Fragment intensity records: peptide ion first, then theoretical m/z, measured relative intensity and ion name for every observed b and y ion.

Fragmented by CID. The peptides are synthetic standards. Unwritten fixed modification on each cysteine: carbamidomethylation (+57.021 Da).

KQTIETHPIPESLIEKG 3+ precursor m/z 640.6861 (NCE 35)
204.1343 3 y2
236.1499 1 b4^2
257.1608 2 b2
280.1761 1 y5^2
333.1768 4 y3
351.1951 1 b6^2
358.2085 2 b3
388.2134 2 y7^2
419.7245 12 b7^2
436.7398 14 y8^2
446.2609 3 y4
468.2509 8 b8^2
471.2926 2 b4
493.2819 3 y9^2
524.7929 38 b9^2
541.8082 13 y10^2
559.3450 7 y5
573.3193 7 b10^2
600.3351 11 b5
610.3377 7 y11^2
646.3770 3 y6
660.8615 21 y12^2
681.3566 1 b12^2
701.3828 5 b6
725.3828 2 y13^2
737.8986 12 b13^2
775.4196 11 y7
781.9249 6 y14^2
794.4407 32 b14^2
832.4487 34 y15^2
838.4418 28 b7
858.9620 49 b15^2
872.4724 100 y8
896.4780 49 y16^2
935.4945 2 b8
985.5565 2 y9
1048.5786 7 b9
1082.6093 26 y10
1145.6313 1 b10
1219.6681 1 y11
1274.6740 1 b11
1320.7158 1 y12
1361.7059 1 b12
1449.7584 1 y13
1474.7900 1 b13

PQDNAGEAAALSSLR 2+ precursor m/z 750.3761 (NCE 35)
226.1186 9 b2
288.2030 2 y2
341.1456 21 b3
359.2163 1 y7^2
375.2350 11 y3
455.1885 10 b4
459.2562 1 y9^2
462.2671 41 y4
523.2855 1 y11^2
526.2256 21 b5
575.3511 33 y5
580.3069 1 y12^2
583.2471 2 b6
646.3882 47 y6
701.8497 5 y14^2
712.2897 10 b7
717.4254 46 y7
783.3268 6 b8
788.4625 65 y8
854.3639 9 b9
917.5051 20 y9
925.4010 8 b10
974.5266 100 y10
1038.4851 11 b11
1045.5636 27 y11
1125.5171 5 b12
1159.6066 24 y12
1212.5491 1 b13
1274.6335 55 y13
1325.6332 1 b14
1402.6921 2 y14

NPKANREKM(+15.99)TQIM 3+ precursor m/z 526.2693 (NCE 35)
150.0583 4 y1
212.1030 3 b2
263.1424 18 y2
263.1426 18 b5^2
340.1979 2 b3
341.1932 3 b6^2
384.1931 2 y6^2
391.2010 5 y3
405.7145 5 b7^2
411.2350 3 b4
448.7144 1 y7^2
469.7620 3 b8^2
492.2487 2 y4
543.2797 7 b9^2
583.7864 7 y9^2
593.8035 9 b10^2
619.3050 28 y10^2
639.2841 2 y5
657.8328 56 b11^2
681.3791 1 b6
683.3525 41 y11^2
714.3748 100 b12^2
731.8789 11 y12^2
767.3790 1 y6
810.4217 2 b7
896.4216 1 y7
938.5167 1 b8
1052.5227 1 y8
1085.5520 1 b9

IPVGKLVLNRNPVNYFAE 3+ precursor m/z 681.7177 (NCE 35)
211.1441 1 b2
219.0975 6 y2
304.7101 1 b6^2
310.2125 1 b3
354.2444 1 b7^2
366.1660 3 y3
367.2340 1 b4
467.8078 1 b9^2
495.3289 1 b5
529.2293 4 y4
545.8584 2 b10^2
555.2723 1 y9^2
602.8799 9 b11^2
612.2938 1 y10^2
643.2722 3 y5
651.4062 1 b12^2
700.9404 17 b13^2
707.4814 1 b7
718.3701 1 y12^2
742.3406 1 y6
757.9619 22 b14^2
774.9121 1 y13^2
820.5655 1 b8
839.3934 48 y7
839.4936 48 b15^2
867.4703 3 y15^2
913.0278 100 b16^2
917.0045 8 y16^2
934.6084 1 b9
948.5463 81 b17^2
953.4363 1 y8
965.5309 5 y17^2
1090.7095 1 b10
1109.5375 1 y9
1204.7524 1 b11
1223.5803 1 y10
1336.6644 1 y11
1435.7328 1 y12